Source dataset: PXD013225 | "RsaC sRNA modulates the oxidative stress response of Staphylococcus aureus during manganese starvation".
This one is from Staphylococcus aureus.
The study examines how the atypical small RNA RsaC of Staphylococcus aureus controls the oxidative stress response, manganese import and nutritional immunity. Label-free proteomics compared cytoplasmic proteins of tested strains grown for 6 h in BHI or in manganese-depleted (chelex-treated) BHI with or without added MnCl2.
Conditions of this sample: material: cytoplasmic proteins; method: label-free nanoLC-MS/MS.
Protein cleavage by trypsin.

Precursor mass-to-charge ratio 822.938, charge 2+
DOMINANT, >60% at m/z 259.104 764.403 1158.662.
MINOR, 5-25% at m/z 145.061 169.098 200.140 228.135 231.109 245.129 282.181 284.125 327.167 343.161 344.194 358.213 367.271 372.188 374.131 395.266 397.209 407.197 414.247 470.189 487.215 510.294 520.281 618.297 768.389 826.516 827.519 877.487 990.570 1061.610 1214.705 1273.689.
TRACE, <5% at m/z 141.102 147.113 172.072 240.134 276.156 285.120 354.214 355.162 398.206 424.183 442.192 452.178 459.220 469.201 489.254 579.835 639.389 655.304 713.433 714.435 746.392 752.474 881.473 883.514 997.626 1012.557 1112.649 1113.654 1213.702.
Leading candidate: SGNIDPALIPFIMEK (85%); alternatively SGNLDPALIPFIMEK (15%)
The sequence fits with Ile and with Leu.
Mods: none
Chemical formula: C75H121N17O22S
Monoisotopic mass: 1643.8593 Da
Share of listed intensity explained: 81%
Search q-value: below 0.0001
Source protein: Acetate kinase (ackA, Q931P6)
Organism: Staphylococcus aureus
Precursor neutral mass: 1643.861 Da
Matched peaks under the best match: [(141.102, "int(PA-CO)"), (145.061, "b2+"), (147.113, "y1+"), (169.098, "int(PA)"), (172.072, "int(GN)"), (200.140, "int(NI-CO)"), (228.135, "int(NI)"), (231.109, "a3+"), (245.129, "int(PF)"), (259.104, "b3+"), (276.156, "y2+"), (282.181, "int(PAL)"), (284.125, "int(DPA)"), (343.161, "int(NID)"), (344.194, "a4+"), (355.162, "b4-NH3+"), (358.213, "int(IPF)"), (372.188, "b4+"), (395.266, "int(PALI)"), (397.209, "int(IDPA)"), (407.197, "y3+"), (459.220, "a5+"), (469.201, "b5-H2O+"), (470.189, "b5-NH3+"), (487.215, "b5+"), (489.254, "int(PFIM)"), (520.281, "y4+"), (579.835, "y10++"), (618.297, "int(PFIME)"), (639.389, "int(PALIPF)"), (655.304, "b7+"), (746.392, "y6-H2O+"), (764.403, "y6+"), (768.389, "b8+"), (877.487, "y7+"), (881.473, "b9+"), (990.570, "y8+"), (1061.610, "y9+"), (1158.662, "y10+"), (1273.689, "y11+")]